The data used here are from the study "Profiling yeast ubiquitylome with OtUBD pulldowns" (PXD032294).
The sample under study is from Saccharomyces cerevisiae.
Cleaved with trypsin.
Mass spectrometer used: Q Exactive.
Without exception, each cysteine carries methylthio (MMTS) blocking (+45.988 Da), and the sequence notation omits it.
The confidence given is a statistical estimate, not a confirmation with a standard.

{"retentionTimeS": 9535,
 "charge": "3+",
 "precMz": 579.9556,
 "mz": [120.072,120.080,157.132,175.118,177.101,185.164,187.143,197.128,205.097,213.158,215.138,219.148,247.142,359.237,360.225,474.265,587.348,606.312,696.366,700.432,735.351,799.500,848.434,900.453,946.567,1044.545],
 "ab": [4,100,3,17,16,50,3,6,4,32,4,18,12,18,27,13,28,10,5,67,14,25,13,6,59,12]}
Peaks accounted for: imm. F 120.080; y1 175.118; a2 177.101; b2 205.097; y4 606.312; y5 735.351; y6 848.434; y8 1044.545
Proposed sequence: GFFNNNPVIEFFHR
Confidence in the match: 99%
Chemical formula: C83H112N22O20
Calculated mass: 1736.8423 Da
Precursor error: +1.5 ppm
Share of listed intensity explained: 33%
Bond coverage: 6 of 13
Organism: Saccharomyces cerevisiae
Precursor neutral mass: 1736.845 Da
Residues whose order the peaks leave open: G1-F2, F3-N6, P7-V8, F11-H13
Likely interfering peptide: LVFVIIDALR (2+, m/z 579.87): b2 213.158; y3 359.237; b3 360.225; y4 474.265; y5 587.348; y6 700.432; y7 799.500; y8 946.567